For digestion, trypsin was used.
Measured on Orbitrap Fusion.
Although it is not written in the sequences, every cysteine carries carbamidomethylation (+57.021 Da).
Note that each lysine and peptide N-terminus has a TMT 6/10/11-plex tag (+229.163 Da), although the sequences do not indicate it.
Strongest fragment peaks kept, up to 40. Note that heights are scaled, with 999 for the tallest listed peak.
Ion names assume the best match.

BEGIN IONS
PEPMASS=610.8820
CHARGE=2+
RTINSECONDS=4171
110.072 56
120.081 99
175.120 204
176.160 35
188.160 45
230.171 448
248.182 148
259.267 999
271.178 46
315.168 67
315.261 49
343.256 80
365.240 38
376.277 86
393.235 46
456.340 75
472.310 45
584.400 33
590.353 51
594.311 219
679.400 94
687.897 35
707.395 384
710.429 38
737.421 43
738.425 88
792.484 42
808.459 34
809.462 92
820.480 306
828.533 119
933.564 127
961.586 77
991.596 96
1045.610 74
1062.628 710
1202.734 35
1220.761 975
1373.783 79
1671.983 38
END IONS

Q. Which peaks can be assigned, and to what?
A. 175.120 y1 +R; 828.533 y7; 393.235 b1 +Y; 594.311 b3 +SN; 707.395 b4 +L; 820.480 b5 +I; 933.564 b6 +I; 271.178 y2-17; 365.240 a1; 679.400 a4; 792.484 a5; 1220.761 precursor; 315.168 internal SNL; 230.171 tag ion

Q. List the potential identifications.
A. YSNLIILR
ID confidence: high

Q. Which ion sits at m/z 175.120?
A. The peak at m/z 175.120 belongs to y1, i.e. the last residue (R), charge 1+.

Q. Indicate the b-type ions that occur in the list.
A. b1, b3, b4, b5 and b6.

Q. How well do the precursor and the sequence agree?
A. +0.2 ppm, based on a calculated m/z of 610.8819.

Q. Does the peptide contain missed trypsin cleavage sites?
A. Missed sites: 0.